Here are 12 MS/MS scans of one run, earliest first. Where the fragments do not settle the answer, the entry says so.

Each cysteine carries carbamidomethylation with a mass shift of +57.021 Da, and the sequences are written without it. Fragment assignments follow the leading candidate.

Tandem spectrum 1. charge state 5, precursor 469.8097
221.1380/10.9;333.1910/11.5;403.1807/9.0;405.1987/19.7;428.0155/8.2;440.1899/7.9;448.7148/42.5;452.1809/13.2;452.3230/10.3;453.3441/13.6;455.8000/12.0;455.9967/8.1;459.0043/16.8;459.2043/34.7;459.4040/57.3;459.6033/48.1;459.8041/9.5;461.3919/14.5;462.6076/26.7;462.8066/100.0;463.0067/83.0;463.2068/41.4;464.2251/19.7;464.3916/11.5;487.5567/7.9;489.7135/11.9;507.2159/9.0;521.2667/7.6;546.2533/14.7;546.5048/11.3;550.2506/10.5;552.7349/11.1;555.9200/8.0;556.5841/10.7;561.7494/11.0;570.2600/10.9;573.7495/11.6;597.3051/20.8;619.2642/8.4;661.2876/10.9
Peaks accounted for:
405.1987  y7^2+
448.7148  y8^2+
570.2600  y10^2+
555.9200  y15^3+
489.7135  b9^2+
546.2533  b10^2+
661.2876  b12^2+
561.7494  y10-NH3^2+
619.2642  y11-NH3^2+
Candidates:
1. GKDSYET(-18.01)SQLDDQSAETHSHK [less likely, 10%]
2. GKDSYE(-18.01)TSQLDDQSAETHSHK [less likely, 5%]
3. GKD(-18.01)SYETSQLDDQSAETHSHK [less likely, 5%]
4. GKDS(-18.01)YETSQLDDQSAETHSHK [less likely, 5%]
Measured neutral mass: 2344.012 Da

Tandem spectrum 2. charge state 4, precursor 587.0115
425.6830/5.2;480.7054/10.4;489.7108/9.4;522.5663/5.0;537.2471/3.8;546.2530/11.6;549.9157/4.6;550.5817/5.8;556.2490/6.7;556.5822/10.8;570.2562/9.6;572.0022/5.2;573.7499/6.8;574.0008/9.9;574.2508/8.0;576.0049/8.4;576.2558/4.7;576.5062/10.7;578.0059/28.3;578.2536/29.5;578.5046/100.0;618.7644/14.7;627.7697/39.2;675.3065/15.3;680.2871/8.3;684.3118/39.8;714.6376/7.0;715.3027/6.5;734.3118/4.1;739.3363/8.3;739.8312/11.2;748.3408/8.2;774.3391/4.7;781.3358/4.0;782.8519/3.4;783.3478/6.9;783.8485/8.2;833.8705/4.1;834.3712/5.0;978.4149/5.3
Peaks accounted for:
570.2562  y10^2+
627.7697  y11^2+
684.3118  y12^2+
748.3408  y13^2+
782.8519  y14^2+
680.2871  b6
781.3358  b7
425.6830  b8^2+
978.4149  b9
489.7108  b9^2+
546.2530  b10^2+
618.7644  y11-H2O^2+
675.3065  y12-H2O^2+
739.3363  y13-H2O^2+
739.8312  y13-NH3^2+
774.3391  y14-NH3^2+
480.7054  b9-H2O^2+
537.2471  b10-H2O^2+
Candidates:
1. GKDSYETS(-18.01)QLDDQSAETHSHK [less likely, 20%]
2. GKDSYET(-18.01)SQLDDQSAETHSHK [less likely, 10%]
Measured neutral mass: 2344.017 Da

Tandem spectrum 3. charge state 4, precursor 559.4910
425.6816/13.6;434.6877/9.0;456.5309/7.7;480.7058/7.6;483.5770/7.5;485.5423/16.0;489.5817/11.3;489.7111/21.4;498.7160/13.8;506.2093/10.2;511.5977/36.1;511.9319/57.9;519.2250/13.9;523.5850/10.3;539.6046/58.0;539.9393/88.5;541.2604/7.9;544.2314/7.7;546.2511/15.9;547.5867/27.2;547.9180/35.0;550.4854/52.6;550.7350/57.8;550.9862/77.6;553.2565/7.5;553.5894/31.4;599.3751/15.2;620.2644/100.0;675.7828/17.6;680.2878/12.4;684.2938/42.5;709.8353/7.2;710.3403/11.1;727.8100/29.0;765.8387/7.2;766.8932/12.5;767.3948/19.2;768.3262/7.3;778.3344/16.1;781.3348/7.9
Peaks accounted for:
768.3262  y7
506.2093  y9^2+
620.2644  y11^2+
684.2938  y12^2+
456.5309  y12^3+
727.8100  y13^2+
485.5423  y13^3+
778.3344  y14^2+
519.2250  y14^3+
680.2878  b6
781.3348  b7
434.6877  b8^2+
498.7160  b9^2+
675.7828  y12-NH3^2+
425.6816  b8-H2O^2+
489.7111  b9-H2O^2+
546.2511  b10-H2O^2+
Candidates:
1. GKDSYETSQLDDQSAETHSH [highly likely, 90%]
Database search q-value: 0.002
Protein's organism: Homo sapiens
Measured neutral mass: 2233.935 Da
Peptide ends: one end was not made by the enzyme

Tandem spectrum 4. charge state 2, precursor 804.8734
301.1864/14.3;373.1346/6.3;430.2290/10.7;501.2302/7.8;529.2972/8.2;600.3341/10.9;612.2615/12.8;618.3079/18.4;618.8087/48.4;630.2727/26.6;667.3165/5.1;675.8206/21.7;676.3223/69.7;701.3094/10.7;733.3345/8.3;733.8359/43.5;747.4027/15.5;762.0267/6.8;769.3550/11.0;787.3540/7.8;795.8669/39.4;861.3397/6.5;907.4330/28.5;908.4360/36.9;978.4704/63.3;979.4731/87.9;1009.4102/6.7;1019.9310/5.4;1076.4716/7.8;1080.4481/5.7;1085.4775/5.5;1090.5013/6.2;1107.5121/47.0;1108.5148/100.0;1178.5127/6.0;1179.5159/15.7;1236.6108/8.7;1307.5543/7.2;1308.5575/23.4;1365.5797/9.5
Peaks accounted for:
701.3094  y5
861.3397  y6
747.4027  b6
907.4330  b7
795.8669  prec-NH3^2+
908.4360  b7 13C
Candidates:
1. KSRVEFCHEEMR selected as M+1 [less likely, 25%]
Measured neutral mass: 1607.732 Da (M+1 peak)

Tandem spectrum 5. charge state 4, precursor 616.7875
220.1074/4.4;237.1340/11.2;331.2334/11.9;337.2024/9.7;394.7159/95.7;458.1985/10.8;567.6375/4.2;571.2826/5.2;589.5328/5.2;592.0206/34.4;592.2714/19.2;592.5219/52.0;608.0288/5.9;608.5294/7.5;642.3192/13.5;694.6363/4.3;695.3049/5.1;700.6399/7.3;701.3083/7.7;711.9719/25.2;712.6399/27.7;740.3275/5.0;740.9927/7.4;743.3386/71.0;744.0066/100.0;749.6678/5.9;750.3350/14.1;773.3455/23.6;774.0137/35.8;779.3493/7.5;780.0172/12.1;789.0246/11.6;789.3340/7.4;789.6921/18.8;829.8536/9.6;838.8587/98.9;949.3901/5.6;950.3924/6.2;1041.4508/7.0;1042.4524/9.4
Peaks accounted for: nothing assigned
Candidates: no confident match
Measured neutral mass: 2463.121 Da

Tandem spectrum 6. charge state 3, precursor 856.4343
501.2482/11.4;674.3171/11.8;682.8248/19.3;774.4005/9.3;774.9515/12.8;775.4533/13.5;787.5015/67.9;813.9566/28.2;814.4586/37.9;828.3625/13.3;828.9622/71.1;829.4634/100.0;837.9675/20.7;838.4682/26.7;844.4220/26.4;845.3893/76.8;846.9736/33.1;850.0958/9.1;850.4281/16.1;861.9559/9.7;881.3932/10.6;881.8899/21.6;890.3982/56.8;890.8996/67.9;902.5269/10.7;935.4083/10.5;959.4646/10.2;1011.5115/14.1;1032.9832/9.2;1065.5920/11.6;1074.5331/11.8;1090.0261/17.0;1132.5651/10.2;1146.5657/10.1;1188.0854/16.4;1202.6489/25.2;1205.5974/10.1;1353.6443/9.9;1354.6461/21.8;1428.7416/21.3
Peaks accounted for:
787.5015  y7
902.5269  y8
1065.5920  y9
1202.6489  y10
1428.7416  y12
1205.5974  y20^2+
845.3893  b7
501.2482  b8^2+
682.8248  b11^2+
890.3982  b14^2+
1032.9832  b17^2+
774.4005  y13-H2O^2+
828.3625  b7-NH3
674.3171  b11-NH3^2+
881.3932  b14-H2O^2+
881.8899  b14-NH3^2+
1188.0854  b20-NH3^2+
850.0958  prec-H2O^3+
850.4281  prec-NH3^3+
890.8996  b14^2+ 13C
Candidates:
1. RFNQPSDRHPEHYDTAILLTR selected as M+1 [highly likely, 90%]
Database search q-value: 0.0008
Protein's organism: Homo sapiens
Measured neutral mass: 2566.281 Da (M+1 peak)

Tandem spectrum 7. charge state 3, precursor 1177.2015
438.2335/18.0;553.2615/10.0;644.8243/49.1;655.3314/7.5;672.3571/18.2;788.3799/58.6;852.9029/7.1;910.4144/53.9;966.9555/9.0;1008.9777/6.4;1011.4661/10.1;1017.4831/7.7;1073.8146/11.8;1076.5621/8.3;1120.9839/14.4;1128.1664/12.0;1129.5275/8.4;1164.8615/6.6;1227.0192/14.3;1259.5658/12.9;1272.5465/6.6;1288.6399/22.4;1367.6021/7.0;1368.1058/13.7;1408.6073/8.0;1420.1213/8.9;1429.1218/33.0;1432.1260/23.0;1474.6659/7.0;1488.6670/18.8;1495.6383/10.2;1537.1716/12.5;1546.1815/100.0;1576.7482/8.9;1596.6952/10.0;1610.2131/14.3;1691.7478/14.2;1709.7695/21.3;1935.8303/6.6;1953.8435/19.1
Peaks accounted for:
438.2335  y4
553.2615  y5
1011.4661  y9
1408.6073  y12
1495.6383  y13
1596.6952  y14
1709.7695  y15
1953.8435  y17
1120.9839  y20^2+
1227.0192  y22^2+
1429.1218  y25^2+
672.3571  b5
1076.5621  b8
1288.6399  b10
644.8243  b10^2+
788.3799  b13^2+
852.9029  b14^2+
910.4144  b15^2+
966.9555  b16^2+
1017.4831  b17^2+
1129.5275  b19^2+
1259.5658  b21^2+
1367.6021  b23^2+
1432.1260  b24^2+
1488.6670  b25^2+
1546.1815  b26^2+
1610.2131  b28^2+
1691.7478  b29^2+
1935.8303  y17-H2O
1420.1213  y25-H2O^2+
655.3314  b5-NH3
1008.9777  b17-NH3^2+
1537.1716  b26-H2O^2+
1368.1058  b23^2+ 13C
Candidates:
1. FRRPDIQYPDATDEDITSHMESEELN(+0.98)GAYK selected as M+1 [highly likely, 90%]
Protein's organism: Homo sapiens
Measured neutral mass: 3528.583 Da (M+1 peak)

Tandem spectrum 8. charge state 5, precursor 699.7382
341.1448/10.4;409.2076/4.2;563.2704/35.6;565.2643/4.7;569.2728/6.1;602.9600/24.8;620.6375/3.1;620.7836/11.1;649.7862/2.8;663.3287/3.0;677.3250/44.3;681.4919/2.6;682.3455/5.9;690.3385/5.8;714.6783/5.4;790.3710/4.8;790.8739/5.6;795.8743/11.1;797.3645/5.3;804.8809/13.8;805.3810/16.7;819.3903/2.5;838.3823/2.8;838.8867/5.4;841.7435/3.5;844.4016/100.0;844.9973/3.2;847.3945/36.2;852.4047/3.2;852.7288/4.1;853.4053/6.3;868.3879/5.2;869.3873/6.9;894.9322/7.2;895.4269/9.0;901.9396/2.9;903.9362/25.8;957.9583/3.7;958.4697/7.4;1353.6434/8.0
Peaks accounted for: nothing assigned
Candidates: not identified
Measured neutral mass: 3493.655 Da

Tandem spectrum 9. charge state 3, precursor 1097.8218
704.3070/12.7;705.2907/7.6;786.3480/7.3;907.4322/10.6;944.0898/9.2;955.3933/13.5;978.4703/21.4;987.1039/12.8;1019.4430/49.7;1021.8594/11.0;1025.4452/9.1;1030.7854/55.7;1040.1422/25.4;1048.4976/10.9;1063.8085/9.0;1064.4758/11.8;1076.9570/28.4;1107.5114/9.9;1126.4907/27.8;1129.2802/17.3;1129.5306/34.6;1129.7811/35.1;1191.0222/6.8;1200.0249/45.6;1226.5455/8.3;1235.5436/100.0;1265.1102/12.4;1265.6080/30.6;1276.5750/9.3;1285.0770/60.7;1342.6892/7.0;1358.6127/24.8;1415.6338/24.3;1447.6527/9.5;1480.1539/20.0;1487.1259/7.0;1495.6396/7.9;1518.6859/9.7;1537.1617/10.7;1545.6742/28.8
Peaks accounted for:
907.4322  y8
978.4703  y9
1107.5114  y10
705.2907  b6
1447.6527  y13-H2O
1518.6859  y14-H2O
955.3933  y17-H2O^2+
1019.4430  y18-H2O^2+
1076.9570  y19-H2O^2+
1126.4907  y20-H2O^2+
1200.0249  y21-H2O^2+
1235.5436  y22-H2O^2+
1285.0770  y23-H2O^2+
1358.6127  y24-H2O^2+
1537.1617  y27-H2O^2+
786.3480  b7-H2O
1487.1259  b26-H2O^2+
Candidates:
1. TVMEN(-17.03)FVAFVDKCCAADDKEACFAVEGPK [less likely, 30%]
Measured neutral mass: 3290.444 Da

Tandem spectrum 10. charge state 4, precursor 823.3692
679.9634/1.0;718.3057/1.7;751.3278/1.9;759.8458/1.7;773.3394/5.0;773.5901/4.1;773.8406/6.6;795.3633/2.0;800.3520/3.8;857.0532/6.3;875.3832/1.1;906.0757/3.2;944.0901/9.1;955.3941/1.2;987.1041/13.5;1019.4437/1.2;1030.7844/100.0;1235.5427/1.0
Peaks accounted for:
759.8458  y14^2+
795.3633  y15^2+
875.3832  y16^2+
955.3941  y17^2+
1019.4437  y18^2+
679.9634  y18^3+
718.3057  y19^3+
751.3278  y20^3+
800.3520  y21^3+
1235.5427  y22^2+
857.0532  y23^3+
906.0757  y24^3+
944.0901  y25^3+
987.1041  y26^3+
1030.7844  y27^3+
773.3394  y27^4+
773.5901  y27^4+ 13C
773.8406  y27^4+ 13C2
Candidates:
1. TVMENFVAFVDKCCAADD(-18.01)KEACFAVEGPK [less likely, 20%]
2. TVMENFVAFVDKCCAAD(-18.01)DKEACFAVEGPK [less likely, 20%]
3. TVMENFVAFVDKCCAADDKEACFAVE(-18.01)GPK [less likely, 20%]
4. TVMENFVAFVDKCCAADDKE(-18.01)ACFAVEGPK [less likely, 20%]
Protein's organism: Bos taurus
Measured neutral mass: 3289.448 Da

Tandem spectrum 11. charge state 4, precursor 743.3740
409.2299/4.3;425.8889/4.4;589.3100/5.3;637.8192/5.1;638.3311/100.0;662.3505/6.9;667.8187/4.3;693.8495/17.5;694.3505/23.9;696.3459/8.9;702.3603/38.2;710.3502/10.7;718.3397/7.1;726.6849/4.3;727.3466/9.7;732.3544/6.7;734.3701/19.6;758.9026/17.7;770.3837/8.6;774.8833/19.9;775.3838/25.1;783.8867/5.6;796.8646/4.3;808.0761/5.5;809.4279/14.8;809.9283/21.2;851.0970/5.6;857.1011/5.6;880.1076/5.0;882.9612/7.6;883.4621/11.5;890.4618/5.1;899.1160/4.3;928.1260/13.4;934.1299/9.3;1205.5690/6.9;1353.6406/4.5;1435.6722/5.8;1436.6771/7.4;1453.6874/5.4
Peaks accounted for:
409.2299  y3
638.3311  y13^2+
425.8889  y13^3+
702.3603  y14^2+
758.9026  y15^2+
809.4279  y16^2+
882.9612  y17^2+
732.3544  y21^3+
662.3505  b7
890.4618  b9
1205.5690  b12
1453.6874  b14
693.8495  y14-NH3^2+
1435.6722  b14-H2O
694.3505  y14-NH3^2+ 13C
809.9283  y16^2+ 13C
883.4621  y17^2+ 13C
1436.6771  b14-H2O 13C
Candidates:
1. GLSGSFLLDGEEFTIQPQGAGGSLAQPHR selected as M+1 [highly likely, 90%]
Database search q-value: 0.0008
Protein's organism: Homo sapiens
Measured neutral mass: 2969.467 Da (M+1 peak)

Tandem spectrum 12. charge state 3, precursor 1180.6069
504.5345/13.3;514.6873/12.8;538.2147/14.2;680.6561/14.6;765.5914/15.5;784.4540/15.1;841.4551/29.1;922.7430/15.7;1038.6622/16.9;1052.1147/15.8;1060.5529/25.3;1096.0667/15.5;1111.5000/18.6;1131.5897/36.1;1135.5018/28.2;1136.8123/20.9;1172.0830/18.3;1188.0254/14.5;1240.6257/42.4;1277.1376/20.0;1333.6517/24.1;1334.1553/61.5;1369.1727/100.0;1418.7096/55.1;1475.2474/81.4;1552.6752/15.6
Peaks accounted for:
841.4551  y15^2+
1060.5529  y19^2+
1096.0667  y20^2+
1131.5897  y21^2+
1240.6257  y23^2+
1333.6517  y25^2+
1369.1727  y26^2+
1418.7096  y27^2+
1475.2474  y28^2+
784.4540  b7-H2O
1334.1553  y25^2+ 13C
Candidates:
1. FVETLLVADASMAAFYGADLQNHILTLMSVAAR selected as M+1 [highly likely, 90%]
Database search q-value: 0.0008
Protein's organism: Homo sapiens
Measured neutral mass: 3538.799 Da (M+1 peak)

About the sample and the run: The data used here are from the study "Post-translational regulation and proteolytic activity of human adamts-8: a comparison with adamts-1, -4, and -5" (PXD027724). The sample derives from Homo sapiens. The study characterises the regulation and substrates of the secreted protease ADAMTS8 and compares it with ADAMTS1, 4 and 5. Recombinant osteopontin was digested in vitro with purified ADAMTS8 for 2 h or 24 h, and the cleavage products were analysed by LC-MS/MS to map cleavage sites using semi-tryptic peptides. Cleaved with trypsin. MS2 spectra: CID, acquired on Orbitrap Fusion Lumos.